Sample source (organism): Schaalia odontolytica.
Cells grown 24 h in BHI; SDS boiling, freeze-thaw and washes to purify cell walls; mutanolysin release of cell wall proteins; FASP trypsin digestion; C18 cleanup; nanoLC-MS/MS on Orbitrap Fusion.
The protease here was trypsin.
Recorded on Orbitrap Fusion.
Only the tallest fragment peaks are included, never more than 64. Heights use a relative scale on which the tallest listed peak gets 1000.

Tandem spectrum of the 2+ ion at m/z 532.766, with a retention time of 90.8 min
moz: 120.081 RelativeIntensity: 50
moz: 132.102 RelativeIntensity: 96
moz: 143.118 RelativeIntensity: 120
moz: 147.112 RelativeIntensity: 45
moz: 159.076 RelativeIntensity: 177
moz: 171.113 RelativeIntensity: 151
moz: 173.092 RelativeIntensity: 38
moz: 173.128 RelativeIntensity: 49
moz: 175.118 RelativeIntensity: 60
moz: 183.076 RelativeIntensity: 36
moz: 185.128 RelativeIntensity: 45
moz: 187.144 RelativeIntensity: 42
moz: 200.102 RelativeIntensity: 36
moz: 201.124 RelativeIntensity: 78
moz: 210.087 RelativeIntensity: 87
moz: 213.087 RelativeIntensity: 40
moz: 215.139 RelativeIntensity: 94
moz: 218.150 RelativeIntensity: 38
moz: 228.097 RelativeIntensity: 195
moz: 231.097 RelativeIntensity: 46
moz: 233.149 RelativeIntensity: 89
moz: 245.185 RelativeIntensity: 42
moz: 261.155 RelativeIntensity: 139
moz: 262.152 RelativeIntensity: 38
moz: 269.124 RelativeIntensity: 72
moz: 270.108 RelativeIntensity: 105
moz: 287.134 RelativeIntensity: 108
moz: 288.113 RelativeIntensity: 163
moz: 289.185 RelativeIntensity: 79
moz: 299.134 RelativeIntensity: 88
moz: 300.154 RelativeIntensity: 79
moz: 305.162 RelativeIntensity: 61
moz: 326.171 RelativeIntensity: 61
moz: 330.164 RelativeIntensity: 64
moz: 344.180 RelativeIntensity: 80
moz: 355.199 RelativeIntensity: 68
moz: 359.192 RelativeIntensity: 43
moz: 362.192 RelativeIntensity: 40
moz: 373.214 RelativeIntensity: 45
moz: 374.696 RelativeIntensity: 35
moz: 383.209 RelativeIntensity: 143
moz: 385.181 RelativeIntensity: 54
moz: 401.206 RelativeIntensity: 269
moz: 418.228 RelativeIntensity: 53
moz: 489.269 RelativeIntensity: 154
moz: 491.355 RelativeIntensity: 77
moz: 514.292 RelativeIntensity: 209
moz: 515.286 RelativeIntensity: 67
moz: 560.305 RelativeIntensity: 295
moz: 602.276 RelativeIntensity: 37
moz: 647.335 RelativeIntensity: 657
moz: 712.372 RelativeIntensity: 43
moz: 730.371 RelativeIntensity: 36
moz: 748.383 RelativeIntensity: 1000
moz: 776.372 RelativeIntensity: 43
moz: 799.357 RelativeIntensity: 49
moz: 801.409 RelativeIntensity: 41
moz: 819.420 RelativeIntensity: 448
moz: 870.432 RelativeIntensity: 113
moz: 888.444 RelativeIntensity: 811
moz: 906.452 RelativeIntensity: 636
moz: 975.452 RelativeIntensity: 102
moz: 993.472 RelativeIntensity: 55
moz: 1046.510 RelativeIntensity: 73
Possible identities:
1) ASSATSAAEAAK, 0.99
PTMs: none | Elemental formula: C42H73N13O19 | Monoisotopic mass: 1063.5146 Da | Backbone bonds with an ion: 11 of 11 | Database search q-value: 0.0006 | From protein: ABC transporter substrate-binding protein (APY09_03500, A0A0V8RZI8) | Residues: 471-482 | Protein's organism: Schaalia odontolytica | Peptide ends: one end was not made by the enzyme
Identified fragments:
y8	748.383
y10-H2O	888.444
y7	647.335
y10	906.452
y9	819.420
y6	560.305
y4-NH3	401.206
b3-H2O	228.097
b2	159.076
y5	489.269
b4-H2O	299.134
y3	289.185
y2-NH3	201.124
y11	993.472
y4	418.228
y1	147.112
y9-H2O	801.409
AT internal	173.092
y2	218.150
y8-H2O	730.371
y8++	374.696